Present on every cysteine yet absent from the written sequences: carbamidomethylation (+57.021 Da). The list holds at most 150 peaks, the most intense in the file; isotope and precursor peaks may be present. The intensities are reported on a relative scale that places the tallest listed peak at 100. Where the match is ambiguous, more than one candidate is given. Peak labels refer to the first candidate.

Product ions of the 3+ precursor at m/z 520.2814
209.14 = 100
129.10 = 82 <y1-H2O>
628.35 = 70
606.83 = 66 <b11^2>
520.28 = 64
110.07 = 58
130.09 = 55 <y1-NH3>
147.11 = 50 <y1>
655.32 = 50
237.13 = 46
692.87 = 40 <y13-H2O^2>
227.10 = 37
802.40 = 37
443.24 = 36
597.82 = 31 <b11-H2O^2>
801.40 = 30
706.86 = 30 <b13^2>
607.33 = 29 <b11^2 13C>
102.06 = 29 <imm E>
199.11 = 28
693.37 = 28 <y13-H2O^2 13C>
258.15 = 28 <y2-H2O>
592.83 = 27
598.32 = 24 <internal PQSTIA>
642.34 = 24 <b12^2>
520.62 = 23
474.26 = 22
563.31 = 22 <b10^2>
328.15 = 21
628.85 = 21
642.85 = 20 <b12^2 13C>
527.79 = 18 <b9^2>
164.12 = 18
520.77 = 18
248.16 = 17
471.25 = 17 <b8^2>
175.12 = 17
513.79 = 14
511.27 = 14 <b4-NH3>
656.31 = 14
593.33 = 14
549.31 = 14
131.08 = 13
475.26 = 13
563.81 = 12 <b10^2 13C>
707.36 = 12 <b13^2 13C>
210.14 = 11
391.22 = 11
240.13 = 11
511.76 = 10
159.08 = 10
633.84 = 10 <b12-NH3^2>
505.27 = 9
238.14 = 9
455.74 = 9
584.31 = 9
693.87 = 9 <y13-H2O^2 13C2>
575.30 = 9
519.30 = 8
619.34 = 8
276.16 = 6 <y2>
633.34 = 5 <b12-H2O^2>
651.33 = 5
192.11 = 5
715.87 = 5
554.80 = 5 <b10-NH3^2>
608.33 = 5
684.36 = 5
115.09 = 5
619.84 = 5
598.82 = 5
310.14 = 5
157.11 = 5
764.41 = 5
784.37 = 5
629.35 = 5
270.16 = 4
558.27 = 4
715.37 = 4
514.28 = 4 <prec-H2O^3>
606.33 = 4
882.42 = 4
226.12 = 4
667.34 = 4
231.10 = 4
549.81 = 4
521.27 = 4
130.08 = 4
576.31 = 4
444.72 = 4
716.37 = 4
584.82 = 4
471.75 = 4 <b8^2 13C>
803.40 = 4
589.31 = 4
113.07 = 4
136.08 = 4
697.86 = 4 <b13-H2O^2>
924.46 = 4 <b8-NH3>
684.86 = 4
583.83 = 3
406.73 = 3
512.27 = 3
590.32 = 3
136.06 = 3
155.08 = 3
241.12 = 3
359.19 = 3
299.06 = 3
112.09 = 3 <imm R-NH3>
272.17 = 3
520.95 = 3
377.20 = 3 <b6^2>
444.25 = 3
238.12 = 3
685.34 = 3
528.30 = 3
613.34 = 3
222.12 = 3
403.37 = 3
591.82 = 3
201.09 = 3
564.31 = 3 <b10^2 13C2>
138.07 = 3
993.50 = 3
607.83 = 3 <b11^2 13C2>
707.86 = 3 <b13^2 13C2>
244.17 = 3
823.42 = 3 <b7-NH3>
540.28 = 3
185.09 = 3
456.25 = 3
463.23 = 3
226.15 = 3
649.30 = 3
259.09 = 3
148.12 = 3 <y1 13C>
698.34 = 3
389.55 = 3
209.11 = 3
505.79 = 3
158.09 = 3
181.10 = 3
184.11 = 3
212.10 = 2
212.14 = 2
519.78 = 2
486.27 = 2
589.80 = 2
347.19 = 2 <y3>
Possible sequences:
1. RQSRPQSTIASAEK (prob. 99%)
Modified residues: none
Chemical formula: C63H111N23O23
Theoretical neutral mass: 1557.8223 Da
Precursor error: +0.0 ppm
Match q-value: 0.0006
Protein: NTF2 and RRM domain-containing protein (NCU07574, Q7S118)
Protein positions: 376-389
Taxon: Neurospora crassa
Precursor neutral mass: 1557.822 Da

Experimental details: The specimen is from Neurospora crassa. Proteins were cut into peptides with trypsin. The instrument in this experiment was Q Exactive.